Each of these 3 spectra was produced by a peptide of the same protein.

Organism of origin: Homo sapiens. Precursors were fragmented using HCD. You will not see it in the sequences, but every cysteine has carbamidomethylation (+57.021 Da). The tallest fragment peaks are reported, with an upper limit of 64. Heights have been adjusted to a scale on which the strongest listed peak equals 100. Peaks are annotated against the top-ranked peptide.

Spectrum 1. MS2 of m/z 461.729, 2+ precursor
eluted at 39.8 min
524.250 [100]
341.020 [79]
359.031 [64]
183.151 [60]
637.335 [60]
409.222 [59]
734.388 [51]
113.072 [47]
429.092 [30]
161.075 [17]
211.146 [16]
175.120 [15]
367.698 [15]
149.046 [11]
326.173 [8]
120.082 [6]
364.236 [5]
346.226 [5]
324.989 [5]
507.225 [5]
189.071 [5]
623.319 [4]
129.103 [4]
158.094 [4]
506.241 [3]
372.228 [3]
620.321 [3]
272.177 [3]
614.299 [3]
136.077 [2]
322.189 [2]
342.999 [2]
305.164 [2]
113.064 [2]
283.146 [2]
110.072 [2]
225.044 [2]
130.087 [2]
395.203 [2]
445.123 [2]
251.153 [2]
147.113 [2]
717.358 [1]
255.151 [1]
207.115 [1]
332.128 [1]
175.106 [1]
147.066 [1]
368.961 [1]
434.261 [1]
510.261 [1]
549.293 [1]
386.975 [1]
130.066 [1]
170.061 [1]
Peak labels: y1 +R = 175.120, y2 +F = 322.189, y3 +S = 409.222, y4 +D = 524.250, y5 +L = 637.335, y6 +P = 734.388, y6²⁺ = 367.698, b2 +GM = 189.071, y1-NH3 = 158.094, y2-NH3 = 305.164, y4-H2O = 506.241, y4-NH3 = 507.225, y6-NH3 = 717.358, a2 = 161.075, internal PL-CO = 183.151, internal PL = 211.146, internal PLD = 326.173, Imm-F = 120.082
Candidate: GMPLDSFR, high, 99%

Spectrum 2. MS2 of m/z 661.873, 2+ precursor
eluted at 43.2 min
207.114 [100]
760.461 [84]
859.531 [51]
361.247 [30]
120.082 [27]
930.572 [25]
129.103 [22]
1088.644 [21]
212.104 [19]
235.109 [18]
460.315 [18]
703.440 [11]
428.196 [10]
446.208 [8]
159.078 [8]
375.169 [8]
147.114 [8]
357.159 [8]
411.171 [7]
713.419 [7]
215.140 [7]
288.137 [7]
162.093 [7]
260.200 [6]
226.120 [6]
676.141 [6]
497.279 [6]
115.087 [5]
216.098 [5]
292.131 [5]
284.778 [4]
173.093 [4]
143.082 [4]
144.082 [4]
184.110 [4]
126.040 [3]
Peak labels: y1 +K = 147.114, y2 +L = 260.200, y3 +T = 361.247, y4 +V = 460.315, y7 +SGV = 703.440, y8 +G = 760.461, y9 +V = 859.531, y10 +A = 930.572, y12 +GT = 1088.644, b2 +SF = 235.109, b3 +G = 292.131, y1-H2O = 129.103, b4-H2O = 375.169, b5-H2O = 446.208, a2 = 207.114, internal GT = 159.078, internal TA = 173.093, internal TL = 215.140, Imm-F = 120.082
Candidate: SFGTAVGSGVVTLK, high, 99%

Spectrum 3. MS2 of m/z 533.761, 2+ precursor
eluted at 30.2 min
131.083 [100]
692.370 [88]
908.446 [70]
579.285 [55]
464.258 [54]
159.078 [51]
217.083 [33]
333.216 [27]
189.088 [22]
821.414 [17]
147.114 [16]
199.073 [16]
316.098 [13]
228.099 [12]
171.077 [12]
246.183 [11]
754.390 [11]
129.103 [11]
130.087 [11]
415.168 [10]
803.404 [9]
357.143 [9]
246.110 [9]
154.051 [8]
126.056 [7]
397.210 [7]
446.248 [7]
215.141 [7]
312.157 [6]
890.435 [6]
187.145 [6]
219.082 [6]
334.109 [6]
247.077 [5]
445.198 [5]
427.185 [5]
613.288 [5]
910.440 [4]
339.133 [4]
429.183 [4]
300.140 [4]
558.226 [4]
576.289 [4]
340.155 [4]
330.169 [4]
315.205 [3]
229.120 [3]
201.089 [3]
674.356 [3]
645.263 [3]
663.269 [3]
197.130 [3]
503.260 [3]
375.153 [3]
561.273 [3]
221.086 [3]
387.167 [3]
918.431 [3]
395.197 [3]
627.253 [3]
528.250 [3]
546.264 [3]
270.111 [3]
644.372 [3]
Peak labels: y1 +K = 147.114, y2 +V = 246.183, y3 +S = 333.216, y4 +M = 464.258, y5 +D = 579.285, y6 +I = 692.370, y7 +E = 821.414, y8 +S = 908.446, b2 +SA = 159.078, b3 +S = 246.110, b4 +E = 375.153, y1-H2O = 129.103, y1-NH3 = 130.087, y3-H2O = 315.205, y4-H2O = 446.248, y5-H2O = 561.273, y6-H2O = 674.356, y7-H2O = 803.404, y8-H2O = 890.435, b3-H2O = 228.099, b4-H2O = 357.143, a2 = 131.083, internal SE-CO = 189.088, internal SE-H2O = 199.073, internal SE = 217.083, internal MS = 219.082, internal ID = 229.120, internal DM = 247.077, internal SEI-H2O = 312.157, internal DMS-H2O = 316.098, internal SEI = 330.169, internal DMS = 334.109, internal SEID = 445.198
Candidate: SASEIDMSVK, high, 99%

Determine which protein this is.
Sodium-dependent phosphate transporter 1 (SLC20A1, Q8WUM9).

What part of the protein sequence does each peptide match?
SFGTAVGSGVVTLK (47-60), GMPLDSFR (427-434), SASEIDMSVK (476-485).

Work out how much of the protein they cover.
In residues: 32 of 679, or 5%.